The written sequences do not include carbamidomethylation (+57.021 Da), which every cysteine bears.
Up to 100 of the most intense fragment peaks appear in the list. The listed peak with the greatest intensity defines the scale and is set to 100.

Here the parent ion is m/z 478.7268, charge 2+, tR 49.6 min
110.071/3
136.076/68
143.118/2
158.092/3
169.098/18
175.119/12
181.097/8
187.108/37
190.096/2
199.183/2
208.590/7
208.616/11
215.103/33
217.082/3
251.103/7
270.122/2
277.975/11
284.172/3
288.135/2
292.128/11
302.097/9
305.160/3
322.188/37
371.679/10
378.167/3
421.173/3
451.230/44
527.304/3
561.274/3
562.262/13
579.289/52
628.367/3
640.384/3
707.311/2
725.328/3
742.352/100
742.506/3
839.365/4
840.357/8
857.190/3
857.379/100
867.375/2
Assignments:
- imm Y, 136.08
- y1-NH3, 158.09
- y1, 175.12
- a2, 187.11
- b2, 215.10
- internal YQ, 292.13
- y2-NH3, 305.16
- y2, 322.19
- y5++, 371.68
- b3, 378.17
- internal YQE, 421.17
- y3, 451.23
- y4-H2O, 561.27
- y4-NH3, 562.26
- y4, 579.29
- y5-NH3, 725.33
- y5, 742.35
- y6-H2O, 839.37
- y6-NH3, 840.36
- y6, 857.38
Proposed peptide: VDYQEFR (firm)
Mods: none | Precursor error: -0.9 ppm | Explained intensity: 83% | Residues the ladder does not order: none

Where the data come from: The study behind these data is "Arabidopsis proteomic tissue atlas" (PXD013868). Organism: Arabidopsis thaliana. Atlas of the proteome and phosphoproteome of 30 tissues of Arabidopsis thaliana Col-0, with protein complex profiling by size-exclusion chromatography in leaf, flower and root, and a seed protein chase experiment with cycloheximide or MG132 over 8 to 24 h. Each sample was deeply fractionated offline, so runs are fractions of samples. Conditions of this sample: strain: Columbia-0; genotype: wild type. The protease here was trypsin. Acquisition details: instrument Q Exactive HF, fragmentation HCD.